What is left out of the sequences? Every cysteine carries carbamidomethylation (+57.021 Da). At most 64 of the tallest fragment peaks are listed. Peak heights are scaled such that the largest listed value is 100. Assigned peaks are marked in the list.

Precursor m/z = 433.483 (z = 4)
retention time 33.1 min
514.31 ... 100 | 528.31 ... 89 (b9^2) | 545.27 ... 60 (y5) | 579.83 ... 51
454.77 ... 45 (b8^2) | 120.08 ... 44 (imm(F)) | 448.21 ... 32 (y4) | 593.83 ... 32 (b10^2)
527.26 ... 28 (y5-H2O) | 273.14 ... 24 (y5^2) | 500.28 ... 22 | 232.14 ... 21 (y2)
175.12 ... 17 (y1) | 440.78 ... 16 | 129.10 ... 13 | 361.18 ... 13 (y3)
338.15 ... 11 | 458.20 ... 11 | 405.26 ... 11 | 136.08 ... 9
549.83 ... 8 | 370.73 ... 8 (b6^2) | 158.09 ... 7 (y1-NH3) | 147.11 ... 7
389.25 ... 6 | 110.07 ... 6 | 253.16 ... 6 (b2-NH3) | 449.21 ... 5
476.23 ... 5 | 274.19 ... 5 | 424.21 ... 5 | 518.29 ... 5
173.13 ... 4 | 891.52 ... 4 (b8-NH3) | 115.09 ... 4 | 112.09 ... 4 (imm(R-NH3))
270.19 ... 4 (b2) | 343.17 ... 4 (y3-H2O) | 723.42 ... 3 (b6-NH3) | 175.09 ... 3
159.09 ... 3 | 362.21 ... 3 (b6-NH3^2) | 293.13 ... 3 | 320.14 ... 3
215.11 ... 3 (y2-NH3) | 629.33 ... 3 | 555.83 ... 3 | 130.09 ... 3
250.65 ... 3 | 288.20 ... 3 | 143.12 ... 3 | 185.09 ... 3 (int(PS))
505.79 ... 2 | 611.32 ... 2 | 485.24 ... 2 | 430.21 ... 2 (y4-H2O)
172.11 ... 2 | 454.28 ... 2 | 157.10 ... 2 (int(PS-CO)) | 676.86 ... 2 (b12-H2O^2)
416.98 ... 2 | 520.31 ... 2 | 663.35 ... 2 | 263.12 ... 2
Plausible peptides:
* LRLSNRPAFMPSEGR: 0.99
Mods: none
Calculated mass: 1729.9046 Da
Bond coverage: 9 of 14
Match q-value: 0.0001
Precursor neutral mass: 1729.903 Da
Residues whose order the peaks leave open: L1-R2, L3-R6, P7-A8

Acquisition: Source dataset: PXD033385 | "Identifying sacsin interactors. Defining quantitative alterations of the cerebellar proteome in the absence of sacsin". The study covers Homo sapiens and Mus musculus. Sample details: strain: C57BL/6; material: cerebellum; genotype: wild type; extract: whole tissue lysate (8 M urea); method: Orbitrap Exploris 480. enzyme=trypsin. Frag. method: HCD.